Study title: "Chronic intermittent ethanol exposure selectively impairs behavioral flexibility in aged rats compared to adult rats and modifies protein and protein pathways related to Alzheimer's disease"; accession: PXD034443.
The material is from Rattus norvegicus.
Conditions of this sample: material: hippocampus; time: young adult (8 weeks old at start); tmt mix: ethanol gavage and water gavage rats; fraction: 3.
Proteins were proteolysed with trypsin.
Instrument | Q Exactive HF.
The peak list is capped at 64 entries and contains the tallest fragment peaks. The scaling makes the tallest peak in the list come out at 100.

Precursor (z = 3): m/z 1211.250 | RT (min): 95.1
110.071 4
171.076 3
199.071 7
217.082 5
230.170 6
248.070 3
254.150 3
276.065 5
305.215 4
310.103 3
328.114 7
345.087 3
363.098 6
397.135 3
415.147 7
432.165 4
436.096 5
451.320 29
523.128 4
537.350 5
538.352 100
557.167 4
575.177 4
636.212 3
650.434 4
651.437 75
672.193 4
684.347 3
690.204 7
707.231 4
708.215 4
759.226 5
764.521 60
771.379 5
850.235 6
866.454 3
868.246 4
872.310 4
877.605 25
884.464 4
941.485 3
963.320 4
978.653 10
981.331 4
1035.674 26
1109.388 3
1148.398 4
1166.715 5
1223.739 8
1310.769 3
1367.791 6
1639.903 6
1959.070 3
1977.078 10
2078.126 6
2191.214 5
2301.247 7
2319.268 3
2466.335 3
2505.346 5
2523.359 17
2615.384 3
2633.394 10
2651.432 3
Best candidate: ESESC[Carbamidomethyl]DC[Carbamidomethyl]LQGFQLTHSLGGGTGSGMGTLLISK[TMTpro]
Probability: 99%
Other candidates: -
Modifications: carbamidomethylation on C5, carbamidomethylation on C7 and a TMTpro tag on K32; Elemental formula: C145[13C]7H248N40[15N]2O54S3; Share of listed intensity explained: 87%; Precursor neutral mass: 3630.728 Da; Residues the ladder does not order: E1-S2, E3-D6, H15-L17, G18-T21
Fragment matches: y2 (538.352) | y3 (651.437) | y4 (764.521) | y1 (451.320) | y7 (1035.674) | y5 (877.605) | y23 (2523.359) | y24-H2O (2633.394) | y18 (1977.078) | y6 (978.653) | y9 (1223.739) | b2-H2O (199.071) | b4-H2O (415.147) | b3-H2O (328.114) | b6-H2O (690.204) | y21-H2O (2301.247) | b7-H2O (850.235) | int. SC[Carbamidomethyl]D (363.098) | y15 (1639.903) | y11 (1367.791) | y19 (2078.126) | y23-H2O (2505.346) | int. C[Carbamidomethyl]D (276.065) | b2 (217.082) | y20 (2191.214) | y8 (1166.715) | int. C[Carbamidomethyl]DC[Carbamidomethyl] (436.096) | b10-H2O (1148.398) | b8-H2O (963.320) | b6 (708.215) | b7 (868.246) | immonium H (110.071) | int. SC[Carbamidomethyl]DC[Carbamidomethyl] (523.128) | tag ion (305.215) | b8 (981.331) | b5-H2O (575.177) | y21 (2319.268) | y22 (2466.335) | y18-H2O (1959.070) | y24 (2651.432) | int. SC[Carbamidomethyl]D-H2O (345.087) | y10 (1310.769) | int. SC[Carbamidomethyl] (248.070) | b9 (1109.388)